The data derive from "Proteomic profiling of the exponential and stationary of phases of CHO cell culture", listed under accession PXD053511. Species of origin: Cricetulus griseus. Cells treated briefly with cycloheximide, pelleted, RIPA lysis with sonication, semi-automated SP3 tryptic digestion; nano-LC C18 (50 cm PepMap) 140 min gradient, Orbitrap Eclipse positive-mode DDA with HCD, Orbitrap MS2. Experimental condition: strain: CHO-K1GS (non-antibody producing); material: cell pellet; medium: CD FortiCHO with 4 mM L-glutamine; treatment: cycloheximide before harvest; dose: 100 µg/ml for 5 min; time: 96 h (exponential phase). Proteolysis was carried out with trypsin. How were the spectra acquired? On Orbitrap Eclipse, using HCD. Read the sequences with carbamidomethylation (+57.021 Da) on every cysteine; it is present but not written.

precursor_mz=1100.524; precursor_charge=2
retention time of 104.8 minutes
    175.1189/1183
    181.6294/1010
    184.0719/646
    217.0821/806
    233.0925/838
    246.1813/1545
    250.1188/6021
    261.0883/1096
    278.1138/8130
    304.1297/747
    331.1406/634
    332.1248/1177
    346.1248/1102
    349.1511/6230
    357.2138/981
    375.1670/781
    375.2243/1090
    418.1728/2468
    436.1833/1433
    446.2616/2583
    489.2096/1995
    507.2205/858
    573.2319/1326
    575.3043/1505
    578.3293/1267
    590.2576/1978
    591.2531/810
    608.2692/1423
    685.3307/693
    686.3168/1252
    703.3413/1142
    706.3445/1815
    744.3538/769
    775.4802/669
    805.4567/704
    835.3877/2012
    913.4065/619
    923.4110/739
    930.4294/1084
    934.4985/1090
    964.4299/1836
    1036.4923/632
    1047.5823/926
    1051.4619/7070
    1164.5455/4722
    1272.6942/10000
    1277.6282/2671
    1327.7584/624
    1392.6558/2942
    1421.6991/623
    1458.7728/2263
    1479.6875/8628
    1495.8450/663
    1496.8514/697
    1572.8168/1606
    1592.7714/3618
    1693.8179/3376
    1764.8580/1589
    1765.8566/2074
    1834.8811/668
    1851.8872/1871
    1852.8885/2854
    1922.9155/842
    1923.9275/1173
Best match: NYASATLSDLLSEEMEAEVK
ID confidence: 0.99
Other candidates: -
Modified residues: none
Formula: C93H150N22O37S
Calculated mass: 2199.0253 Da
Matched intensity: 74%
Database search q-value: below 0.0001
Protein: Nucleolar protein 58 (Nop58, A0A8C2MFF6)
Position in protein: 216-235
Peak labels: SE internal 217.0821; y2 246.1813; a2 250.1188; b2-NH3 261.0883; b2 278.1138; b3-H2O 331.1406; b3-NH3 332.1248; SEE internal 346.1248; b3 349.1511; y3-H2O 357.2138; y3 375.2243; b4-H2O 418.1728; b4 436.1833; y4 446.2616; b5-H2O 489.2096; b5 507.2205; y5 575.3043; b6-H2O 590.2576; b6 608.2692; b7-H2O 703.3413; y6 706.3445; y7 835.3877; b9 923.4110; y8 964.4299; b10 1036.4923; y9 1051.4619; y10 1164.5455; y11 1277.6282; y12 1392.6558; y13 1479.6875; y14 1592.7714; y15 1693.8179; y16 1764.8580; y16 13C 1765.8566; y17 1851.8872; y17 13C 1852.8885; y18 1922.9155; y18 13C 1923.9275